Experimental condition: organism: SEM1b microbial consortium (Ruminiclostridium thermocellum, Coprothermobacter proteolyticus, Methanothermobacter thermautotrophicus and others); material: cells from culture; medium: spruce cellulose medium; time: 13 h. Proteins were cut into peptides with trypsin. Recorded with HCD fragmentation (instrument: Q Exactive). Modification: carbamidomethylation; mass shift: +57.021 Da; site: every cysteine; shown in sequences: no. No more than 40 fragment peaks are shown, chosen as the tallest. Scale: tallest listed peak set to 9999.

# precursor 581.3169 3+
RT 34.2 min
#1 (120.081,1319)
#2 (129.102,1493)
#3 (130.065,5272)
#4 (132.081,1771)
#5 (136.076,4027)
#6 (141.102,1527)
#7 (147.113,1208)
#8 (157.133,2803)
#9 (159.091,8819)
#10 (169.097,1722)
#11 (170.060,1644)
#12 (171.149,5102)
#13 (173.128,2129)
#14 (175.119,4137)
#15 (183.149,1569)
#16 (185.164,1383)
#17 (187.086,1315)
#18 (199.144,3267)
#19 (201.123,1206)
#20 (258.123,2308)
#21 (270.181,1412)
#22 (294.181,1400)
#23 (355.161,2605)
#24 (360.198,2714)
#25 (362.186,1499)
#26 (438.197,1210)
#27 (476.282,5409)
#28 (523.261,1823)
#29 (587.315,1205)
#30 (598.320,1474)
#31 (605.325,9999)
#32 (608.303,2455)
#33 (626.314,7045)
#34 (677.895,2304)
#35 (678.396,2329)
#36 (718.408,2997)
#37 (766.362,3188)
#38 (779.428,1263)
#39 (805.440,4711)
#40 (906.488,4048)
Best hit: APAGETVPLTSIESTLR
Confidence in the match: very strong
Next best: none
Modifications: none
Theoretical neutral mass: 1740.9258 Da
Mass error: +1.8 ppm
Bonds covered: 8 of 16
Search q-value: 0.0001
Source protein: Alanine--glyoxylate aminotransferase 1 (COPRO5265_1352, B5Y5X4)
Organism: Coprothermobacter proteolyticus
Precursor neutral mass: 1740.929 Da
Residues the ladder does not order: A1-P2, A3-V7, P8-L9, S14-L16
Labelled peaks: 141.102 is a2; 169.097 is b2; 175.119 is y1; 355.161 is internal-PAGE; 476.282 is y4; 587.315 is y5-H2O; 598.320 is a7; 605.325 is y5; 608.303 is b7-H2O; 626.314 is b7; 718.408 is y6; 805.440 is y7; 906.488 is y8